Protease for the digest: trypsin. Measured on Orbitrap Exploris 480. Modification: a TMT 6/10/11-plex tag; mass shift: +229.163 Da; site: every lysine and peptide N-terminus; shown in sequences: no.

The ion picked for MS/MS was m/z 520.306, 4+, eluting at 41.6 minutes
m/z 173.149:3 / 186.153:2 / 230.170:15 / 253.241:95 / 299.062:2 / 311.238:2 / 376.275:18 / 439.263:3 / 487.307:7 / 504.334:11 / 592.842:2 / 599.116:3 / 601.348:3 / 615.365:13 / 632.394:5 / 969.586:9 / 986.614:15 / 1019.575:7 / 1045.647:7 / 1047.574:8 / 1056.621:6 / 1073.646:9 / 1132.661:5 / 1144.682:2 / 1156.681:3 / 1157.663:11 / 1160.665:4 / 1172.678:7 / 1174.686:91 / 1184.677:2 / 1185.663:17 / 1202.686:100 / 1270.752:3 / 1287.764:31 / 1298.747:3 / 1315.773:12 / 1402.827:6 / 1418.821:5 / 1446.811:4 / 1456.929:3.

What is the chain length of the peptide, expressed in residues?
It contains 11 residues.

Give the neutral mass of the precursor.
It is 2077.195 Da, since (m/z − 1.00728) × 4 gives that value.

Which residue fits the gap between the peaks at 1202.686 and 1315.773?
The residue mass of leucine or isoleucine (L/I) is 113.084, which matches the gap of 113.087.

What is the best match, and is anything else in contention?
KQRDSEIMQQK
Confidence: high

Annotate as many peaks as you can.
  230.170 cleaved tag
  376.275 y1
  439.263 b7+++
  487.307 y2-NH3
  504.334 y2
  592.842 b6-H2O++
  615.365 y3-NH3
  632.394 y3
  969.586 b4-NH3
  986.614 b4
  1045.647 a5
  1056.621 b5-NH3
  1073.646 b5
  1174.686 a6
  1184.677 b6-H2O
  1185.663 b6-NH3
  1202.686 b6
  1298.747 b7-NH3
  1315.773 b7
  1418.821 a8
  1446.811 b8